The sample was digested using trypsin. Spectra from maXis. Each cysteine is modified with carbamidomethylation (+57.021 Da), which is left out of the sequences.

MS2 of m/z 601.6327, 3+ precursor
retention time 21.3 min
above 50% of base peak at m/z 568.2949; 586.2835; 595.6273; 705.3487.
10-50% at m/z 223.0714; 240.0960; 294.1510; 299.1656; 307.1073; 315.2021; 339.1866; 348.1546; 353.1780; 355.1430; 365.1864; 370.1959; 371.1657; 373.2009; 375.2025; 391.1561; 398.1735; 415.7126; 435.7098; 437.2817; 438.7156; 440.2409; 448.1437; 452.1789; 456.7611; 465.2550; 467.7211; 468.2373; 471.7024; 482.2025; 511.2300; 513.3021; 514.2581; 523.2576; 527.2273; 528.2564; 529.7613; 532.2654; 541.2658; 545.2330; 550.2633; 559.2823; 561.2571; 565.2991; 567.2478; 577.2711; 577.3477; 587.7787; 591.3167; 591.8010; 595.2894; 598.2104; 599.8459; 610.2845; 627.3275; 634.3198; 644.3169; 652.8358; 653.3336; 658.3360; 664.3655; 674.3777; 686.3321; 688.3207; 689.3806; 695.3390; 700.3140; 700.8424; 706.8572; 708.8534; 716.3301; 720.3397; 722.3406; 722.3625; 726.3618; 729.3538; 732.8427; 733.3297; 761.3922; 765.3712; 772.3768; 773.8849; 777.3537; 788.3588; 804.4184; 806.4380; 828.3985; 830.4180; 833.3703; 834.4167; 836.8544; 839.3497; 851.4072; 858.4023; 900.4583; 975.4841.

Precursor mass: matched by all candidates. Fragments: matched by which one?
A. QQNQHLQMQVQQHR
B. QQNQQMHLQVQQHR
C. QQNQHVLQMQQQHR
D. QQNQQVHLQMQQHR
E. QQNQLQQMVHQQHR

QQNQLQQMVHQQHR, choice E. b and y ions that find a matching peak: 5 for A, 5 for B, 5 for C, 6 for D and 10 for E.

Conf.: 99%
Annotated peaks:
440.2409,y3
568.2949,y4
705.3487,y5
353.1780,y5^2
804.4184,y6
468.2373,y7^2
532.2654,y8^2
652.8358,y10^2
773.8849,y12^2
371.1657,b3
688.3207,y5-17
587.7787,y9-17^2
644.3169,y10-17^2
765.3712,y12-17^2
240.0960,b2-17
482.2025,b4-17
595.2894,b5-17
722.3625,b6-18
851.4072,b7-17
595.6273,prec-18^3
653.3336,y10^2 M+1